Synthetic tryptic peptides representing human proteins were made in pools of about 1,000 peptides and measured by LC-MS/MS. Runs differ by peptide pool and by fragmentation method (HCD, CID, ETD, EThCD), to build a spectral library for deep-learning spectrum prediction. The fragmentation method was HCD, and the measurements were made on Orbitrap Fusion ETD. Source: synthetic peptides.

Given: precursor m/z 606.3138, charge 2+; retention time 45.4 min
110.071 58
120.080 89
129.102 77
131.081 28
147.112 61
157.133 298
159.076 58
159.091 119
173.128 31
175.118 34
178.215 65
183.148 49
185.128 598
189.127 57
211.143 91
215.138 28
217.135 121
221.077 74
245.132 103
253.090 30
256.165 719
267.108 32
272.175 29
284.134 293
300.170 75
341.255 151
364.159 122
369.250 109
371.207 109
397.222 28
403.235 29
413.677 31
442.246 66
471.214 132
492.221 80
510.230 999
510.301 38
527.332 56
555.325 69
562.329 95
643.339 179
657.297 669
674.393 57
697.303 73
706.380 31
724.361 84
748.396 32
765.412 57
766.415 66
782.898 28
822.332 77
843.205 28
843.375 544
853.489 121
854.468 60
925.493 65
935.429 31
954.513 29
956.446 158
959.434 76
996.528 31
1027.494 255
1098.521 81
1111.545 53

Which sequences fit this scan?
1. LAALWFPEHQ (confidence 0.99)

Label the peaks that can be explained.
H immonium (110.071); F immonium (120.080); a2 (157.133); W immonium (159.091); b2 (185.128); int FP-CO (217.135); int FP (245.132); b3 (256.165); y2-NH3 (267.108); int LW-CO (272.175); y2 (284.134); int LW (300.170); a4 (341.255); int PEH (364.159); b4 (369.250); int ALW (371.207); y6-NH3^2+ (413.677); int AALW (442.246); y4-H2O (492.221); y4 (510.230); a5 (527.332); b5 (555.325); y5 (657.297); y6 (843.375); y8 (1027.494); y9 (1098.521)